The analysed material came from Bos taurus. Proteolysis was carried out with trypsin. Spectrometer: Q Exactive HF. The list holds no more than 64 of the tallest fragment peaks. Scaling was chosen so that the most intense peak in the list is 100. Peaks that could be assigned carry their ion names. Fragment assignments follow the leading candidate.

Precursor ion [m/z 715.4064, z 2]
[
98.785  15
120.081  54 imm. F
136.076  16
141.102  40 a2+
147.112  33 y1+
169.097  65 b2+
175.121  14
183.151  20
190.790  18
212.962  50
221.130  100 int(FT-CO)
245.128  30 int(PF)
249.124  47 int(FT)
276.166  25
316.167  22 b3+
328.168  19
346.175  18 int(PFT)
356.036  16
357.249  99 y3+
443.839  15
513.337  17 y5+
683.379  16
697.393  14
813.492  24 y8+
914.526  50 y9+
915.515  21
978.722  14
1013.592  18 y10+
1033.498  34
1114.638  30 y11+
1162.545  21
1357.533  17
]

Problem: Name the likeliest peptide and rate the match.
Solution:
- APFTVTNSVGVPIK (0.99)

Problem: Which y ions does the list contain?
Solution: y1, y3, y5, y8, y9, y10 and y11.

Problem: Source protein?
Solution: Vacuolar protein sorting 13 homolog C (VPS13C, E1BPX1), residues 2422 to 2435.

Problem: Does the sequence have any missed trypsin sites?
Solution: No missed cleavages.

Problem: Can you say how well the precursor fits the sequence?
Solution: Calculation gives m/z 715.4061, hence an error of +0.4 ppm.